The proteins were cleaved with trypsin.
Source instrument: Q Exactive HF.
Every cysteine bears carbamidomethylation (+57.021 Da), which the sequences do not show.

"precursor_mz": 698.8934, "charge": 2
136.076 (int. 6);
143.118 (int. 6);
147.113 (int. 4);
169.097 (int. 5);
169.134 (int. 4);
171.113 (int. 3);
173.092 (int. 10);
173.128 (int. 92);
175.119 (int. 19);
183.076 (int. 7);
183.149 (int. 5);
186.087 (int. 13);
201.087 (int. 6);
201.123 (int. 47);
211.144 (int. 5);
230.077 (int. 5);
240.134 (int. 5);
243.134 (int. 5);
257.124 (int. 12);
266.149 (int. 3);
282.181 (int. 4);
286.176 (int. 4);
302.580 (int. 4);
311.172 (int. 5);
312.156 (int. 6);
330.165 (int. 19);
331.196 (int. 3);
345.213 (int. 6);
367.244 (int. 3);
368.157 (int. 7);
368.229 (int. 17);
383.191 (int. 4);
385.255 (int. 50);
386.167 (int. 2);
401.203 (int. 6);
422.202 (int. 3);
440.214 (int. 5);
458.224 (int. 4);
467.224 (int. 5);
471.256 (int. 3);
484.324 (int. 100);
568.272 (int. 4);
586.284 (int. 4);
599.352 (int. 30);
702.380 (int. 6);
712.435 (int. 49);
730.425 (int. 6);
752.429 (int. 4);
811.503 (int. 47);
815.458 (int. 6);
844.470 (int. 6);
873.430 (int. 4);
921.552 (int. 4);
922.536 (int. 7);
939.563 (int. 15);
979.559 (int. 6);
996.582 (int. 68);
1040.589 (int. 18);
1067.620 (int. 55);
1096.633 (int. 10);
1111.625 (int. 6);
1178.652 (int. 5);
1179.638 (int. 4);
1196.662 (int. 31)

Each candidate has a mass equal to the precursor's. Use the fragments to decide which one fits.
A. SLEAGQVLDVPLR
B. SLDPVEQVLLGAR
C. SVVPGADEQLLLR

Option: A; peptide: SLEAGQVLDVPLR.

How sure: 99%
Marked peaks:
m/z 173.092: EA-CO internal
m/z 173.128: a2
m/z 175.119: y1
m/z 183.076: EA-H2O internal
m/z 183.149: PL-CO internal
m/z 186.087: GQ internal
m/z 201.087: EA internal
m/z 201.123: b2
m/z 211.144: PL internal
m/z 243.134: LE internal
m/z 257.124: AGQ internal
m/z 312.156: b3-H2O
m/z 330.165: b3
m/z 367.244: y3-H2O
m/z 368.229: y3-NH3
m/z 383.191: b4-H2O
m/z 385.255: y3
m/z 386.167: EAGQ internal
m/z 401.203: b4
m/z 440.214: b5-H2O
m/z 458.224: b5
m/z 484.324: y4
m/z 568.272: b6-H2O
m/z 586.284: b6
m/z 599.352: y5
m/z 712.435: y6
m/z 811.503: y7
m/z 921.552: y8-H2O
m/z 922.536: y8-NH3
m/z 939.563: y8
m/z 979.559: y9-NH3
m/z 996.582: y9
m/z 1067.620: y10
m/z 1178.652: y11-H2O
m/z 1179.638: y11-NH3
m/z 1196.662: y11